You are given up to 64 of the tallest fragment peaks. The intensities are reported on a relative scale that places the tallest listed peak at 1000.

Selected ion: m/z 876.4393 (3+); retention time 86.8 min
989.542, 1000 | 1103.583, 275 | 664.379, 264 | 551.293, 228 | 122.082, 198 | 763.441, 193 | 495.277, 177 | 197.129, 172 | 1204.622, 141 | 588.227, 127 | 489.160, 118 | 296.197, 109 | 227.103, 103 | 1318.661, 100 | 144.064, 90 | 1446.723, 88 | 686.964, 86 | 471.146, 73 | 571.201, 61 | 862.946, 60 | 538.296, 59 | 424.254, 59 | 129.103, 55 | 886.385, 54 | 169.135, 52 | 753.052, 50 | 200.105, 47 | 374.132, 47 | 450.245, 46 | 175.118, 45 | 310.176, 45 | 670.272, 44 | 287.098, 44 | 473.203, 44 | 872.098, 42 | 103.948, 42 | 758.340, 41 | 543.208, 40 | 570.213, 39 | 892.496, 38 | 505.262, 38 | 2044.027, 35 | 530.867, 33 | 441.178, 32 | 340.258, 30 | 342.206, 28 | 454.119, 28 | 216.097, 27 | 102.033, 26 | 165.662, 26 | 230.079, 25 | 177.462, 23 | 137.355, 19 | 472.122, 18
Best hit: DSGNDVVAQPVVQNTNPEVITFQR
Confidence in the match: confident, 99%
Not ruled out: none in contention
Modifications: none
Elemental formula: C112H179N33O40
Precursor mass error: -1.0 ppm
Explained intensity: 80%
Protein: 60S ribosomal protein L13 (GSPATT00021967001, A0E0I2)
Position in protein: 138-161
Taxon: Paramecium tetraurelia
Observed mass: 2626.296 Da
Marked peaks: y8 at 989.542, y9 at 1103.583, y5 at 664.379, y4 at 551.293, y6 at 763.441, y8++ at 495.277, int. PV at 197.129, y10 at 1204.622, b6 at 588.227, b5 at 489.160, int. PVV at 296.197, int. PE at 227.103, y11 at 1318.661, y12 at 1446.723, b5-H2O at 471.146, b6-NH3 at 571.201, y15-NH3++ at 862.946, int. PVVQN at 538.296, int. QPVV at 424.254, b9 at 886.385, int. PV-CO at 169.135, int. AQ at 200.105, b4 at 374.132, y3 at 450.245, y1 at 175.118, b7-NH3 at 670.272, int. GND at 287.098, b8 at 758.340, b6-H2O at 570.213, y7 at 892.496, int. NT at 216.097, int. ND at 230.079, b5-NH3 at 472.122

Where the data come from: The analysed material came from Paramecium tetraurelia. The sample: material: whole-cell extract; time: beginning of sexual cycle (meiosis); medium: WGP medium, then starved; extract: anti-FLAG immunoprecipitate. Peptides were generated by digestion with trypsin. Data acquired on Q Exactive.